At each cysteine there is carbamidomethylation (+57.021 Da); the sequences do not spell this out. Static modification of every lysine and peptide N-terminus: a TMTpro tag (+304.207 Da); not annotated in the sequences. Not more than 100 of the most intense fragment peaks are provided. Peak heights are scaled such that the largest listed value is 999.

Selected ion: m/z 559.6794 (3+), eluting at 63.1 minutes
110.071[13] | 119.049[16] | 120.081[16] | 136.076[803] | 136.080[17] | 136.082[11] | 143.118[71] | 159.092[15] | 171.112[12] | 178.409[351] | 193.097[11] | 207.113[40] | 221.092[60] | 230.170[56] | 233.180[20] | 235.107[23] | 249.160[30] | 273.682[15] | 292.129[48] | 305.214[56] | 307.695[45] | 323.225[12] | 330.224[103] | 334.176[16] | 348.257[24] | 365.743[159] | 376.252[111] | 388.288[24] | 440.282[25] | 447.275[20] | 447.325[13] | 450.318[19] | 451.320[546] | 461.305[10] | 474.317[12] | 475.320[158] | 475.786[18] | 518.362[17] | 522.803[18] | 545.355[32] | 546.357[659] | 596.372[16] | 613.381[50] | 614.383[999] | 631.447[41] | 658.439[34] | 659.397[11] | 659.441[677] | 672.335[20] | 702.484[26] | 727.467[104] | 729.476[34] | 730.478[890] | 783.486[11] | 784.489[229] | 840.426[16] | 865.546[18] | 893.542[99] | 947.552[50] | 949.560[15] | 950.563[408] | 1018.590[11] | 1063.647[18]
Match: AVALAYGIYK 99%
Modified residues: only the fixed ones
Chemical formula: C68[13C]14H131N13[15N]4O19
Theoretical neutral mass: 1676.0158 Da
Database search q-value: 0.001
Specificity: one end was not made by the enzyme
Order not shown by the fragments: none
Fragment annotation:
| m/z | ion |
|---|---|
| 451.320 | y(1) |
| 614.383 | y(2) |
| 307.695 | y(2)++ |
| 727.467 | y(3) |
| 784.489 | y(4) |
| 947.552 | y(5) |
| 1018.590 | y(6) |
| 376.252 | b(1) |
| 475.320 | b(2) |
| 546.357 | b(3) |
| 659.441 | b(4) |
| 730.478 | b(5) |
| 893.542 | b(6) |
| 950.563 | b(7) |
| 1063.647 | b(8) |
| 596.372 | y(2)-H2O |
| 348.257 | a(1) |
| 447.325 | a(2) |
| 518.362 | a(3) |
| 631.447 | a(4) |
| 702.484 | a(5) |
| 865.546 | a(6) |
| 143.118 | int(VA-CO) |
| 171.112 | int(VA) |
| 193.097 | int(YG-CO) |
| 207.113 | int(AY-CO) |
| 221.092 | int(YG) |
| 235.107 | int(AY) |
| 292.129 | int(AYG) |
| 334.176 | int(YGI) |
| 136.076 | imm. Y |
| 305.214 | cleaved tag |

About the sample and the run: organism=Homo sapiens. Conditions of this sample: strain: HCT116; material: cell lysate; extract: soluble fraction after 48-58 °C heat gradient; multiplexed treatments: water control, O-acetyl-ADP-ribose, ADP-ribose, nicotinamide, NAD, AMP (1 mM each). Digest: trypsin. MS/MS on Orbitrap Fusion Lumos, fragmentation by HCD.